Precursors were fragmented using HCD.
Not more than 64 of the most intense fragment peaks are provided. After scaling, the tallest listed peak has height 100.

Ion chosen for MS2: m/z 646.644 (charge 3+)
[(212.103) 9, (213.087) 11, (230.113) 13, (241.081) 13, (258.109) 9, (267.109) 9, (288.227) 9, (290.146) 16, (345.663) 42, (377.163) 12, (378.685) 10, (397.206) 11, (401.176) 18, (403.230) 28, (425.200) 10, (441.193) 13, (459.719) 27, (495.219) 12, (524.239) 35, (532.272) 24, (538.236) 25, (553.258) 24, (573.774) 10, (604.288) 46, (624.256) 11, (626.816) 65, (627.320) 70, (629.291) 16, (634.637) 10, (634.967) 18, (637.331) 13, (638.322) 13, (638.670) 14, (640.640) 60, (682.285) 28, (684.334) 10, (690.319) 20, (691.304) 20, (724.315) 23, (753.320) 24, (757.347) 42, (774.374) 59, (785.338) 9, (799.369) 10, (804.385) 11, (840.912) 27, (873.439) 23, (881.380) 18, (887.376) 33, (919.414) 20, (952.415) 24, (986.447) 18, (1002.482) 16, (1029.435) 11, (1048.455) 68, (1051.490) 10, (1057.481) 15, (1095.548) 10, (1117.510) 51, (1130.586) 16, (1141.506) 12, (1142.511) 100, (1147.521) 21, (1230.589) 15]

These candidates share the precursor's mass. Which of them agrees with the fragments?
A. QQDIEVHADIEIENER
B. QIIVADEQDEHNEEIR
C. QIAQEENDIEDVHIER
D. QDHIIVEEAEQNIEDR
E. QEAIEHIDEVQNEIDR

Select E (QEAIEHIDEVQNEIDR). Series b and y, matched ions: 0 for A, 0 for B, 0 for C, 3 for D and 11 for E.

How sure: 99%
Fragment ions: 1048.46 [b9-NH3] | 640.64 [precursor-H2O+++] | 774.37 [y6] | 1117.51 [y9] | 345.66 [b6-H2O++] | 757.35 [y6-NH3] | 524.24 [b9-H2O++] | 403.23 [y3] | 459.72 [b8-H2O++] | 840.91 [y14++] | 532.27 [y4] | 553.26 [b5-H2O] | 873.44 [y7] | 1147.52 [b10-NH3] | 690.32 [b6-H2O] | 919.41 [b8-NH3] | 691.30 [b6-NH3] | 1002.48 [y8] | 290.15 [y2] | 629.29 [y5-NH3] | 1230.59 [y10] | 241.08 [b2-NH3] | 230.11 [a2] | 495.22 [int. EHID] | 804.39 [b7-NH3] | 684.33 [y11++] | 573.77 [b10-H2O++] | 425.20 [b4-NH3] | 378.69 [y6-H2O++] | 267.11 [int. EH] | 258.11 [b2]